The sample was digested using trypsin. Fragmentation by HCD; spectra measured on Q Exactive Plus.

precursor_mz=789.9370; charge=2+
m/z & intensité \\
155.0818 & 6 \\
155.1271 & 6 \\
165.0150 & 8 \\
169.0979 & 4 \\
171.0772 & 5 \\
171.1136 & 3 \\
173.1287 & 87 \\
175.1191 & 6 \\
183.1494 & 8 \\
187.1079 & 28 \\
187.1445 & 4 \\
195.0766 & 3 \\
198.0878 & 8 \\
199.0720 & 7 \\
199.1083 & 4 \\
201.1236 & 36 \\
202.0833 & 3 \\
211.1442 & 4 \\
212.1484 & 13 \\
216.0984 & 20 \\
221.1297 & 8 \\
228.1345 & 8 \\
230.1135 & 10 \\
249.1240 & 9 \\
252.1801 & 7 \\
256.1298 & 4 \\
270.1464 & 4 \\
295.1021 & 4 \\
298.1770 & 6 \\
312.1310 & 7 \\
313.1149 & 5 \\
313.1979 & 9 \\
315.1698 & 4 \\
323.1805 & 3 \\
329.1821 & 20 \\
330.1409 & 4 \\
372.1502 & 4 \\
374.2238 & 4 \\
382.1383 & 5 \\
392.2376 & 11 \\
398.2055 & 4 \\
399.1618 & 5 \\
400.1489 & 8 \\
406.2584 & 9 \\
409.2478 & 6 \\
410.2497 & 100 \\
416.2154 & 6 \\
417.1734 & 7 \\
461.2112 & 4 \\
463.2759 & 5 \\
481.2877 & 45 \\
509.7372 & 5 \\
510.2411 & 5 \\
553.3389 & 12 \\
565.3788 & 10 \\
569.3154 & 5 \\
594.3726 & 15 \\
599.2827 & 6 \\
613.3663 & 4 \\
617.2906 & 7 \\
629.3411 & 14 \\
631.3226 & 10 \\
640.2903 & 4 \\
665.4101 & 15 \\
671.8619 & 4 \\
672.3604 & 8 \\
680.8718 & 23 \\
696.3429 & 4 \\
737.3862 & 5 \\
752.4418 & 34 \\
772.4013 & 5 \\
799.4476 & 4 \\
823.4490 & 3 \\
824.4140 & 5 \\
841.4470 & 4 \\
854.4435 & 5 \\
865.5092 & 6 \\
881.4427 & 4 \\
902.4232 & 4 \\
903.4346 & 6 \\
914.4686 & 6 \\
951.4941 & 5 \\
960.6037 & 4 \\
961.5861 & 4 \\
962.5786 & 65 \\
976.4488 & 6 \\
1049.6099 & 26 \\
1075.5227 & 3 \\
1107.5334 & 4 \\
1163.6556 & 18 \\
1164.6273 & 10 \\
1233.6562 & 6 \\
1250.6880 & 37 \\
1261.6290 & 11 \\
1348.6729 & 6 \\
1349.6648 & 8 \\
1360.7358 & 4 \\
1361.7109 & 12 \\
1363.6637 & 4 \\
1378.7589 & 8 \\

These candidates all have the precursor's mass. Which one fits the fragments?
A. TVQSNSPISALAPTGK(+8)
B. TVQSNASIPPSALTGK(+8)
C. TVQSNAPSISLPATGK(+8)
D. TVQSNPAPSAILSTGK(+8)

Best fit: A
Tally of matched b and y ions: 18 for A, 10 for B, 12 for C and 10 for D.

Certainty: 99%
Interpreted peaks: 155.1271 -> y1 | 212.1484 -> y2 | 313.1979 -> y3 | 410.2497 -> y4 | 481.2877 -> y5 | 594.3726 -> y6 | 665.4101 -> y7 | 752.4418 -> y8 | 962.5786 -> y10 | 1049.6099 -> y11 | 1163.6556 -> y12 | 1250.6880 -> y13 | 1378.7589 -> y14 | 201.1236 -> b2 | 329.1821 -> b3 | 416.2154 -> b4 | 617.2906 -> b6 | 914.4686 -> b9 | 392.2376 -> y4-H2O | 463.2759 -> y5-H2O | 1233.6562 -> y13-NH3 | 1360.7358 -> y14-H2O | 1361.7109 -> y14-NH3 | 680.8718 -> y14-H2O^2 | 398.2055 -> b4-H2O | 599.2827 -> b6-H2O | 173.1287 -> a2 | 169.0979 -> AP internal | 171.1136 -> PT-CO internal | 183.1494 -> PI-CO internal | 198.0878 -> QS-H2O internal | 199.1083 -> PT internal | 202.0833 -> SN internal | 211.1442 -> PI internal | 216.0984 -> QS internal | 228.1345 -> VQ internal | 256.1298 -> PTG internal | 270.1464 -> APT internal | 298.1770 -> SPI internal | 312.1310 -> QSN-H2O internal | 315.1698 -> VQS internal | 330.1409 -> QSN internal | 417.1734 -> QSNS internal | 553.3389 -> PISALA internal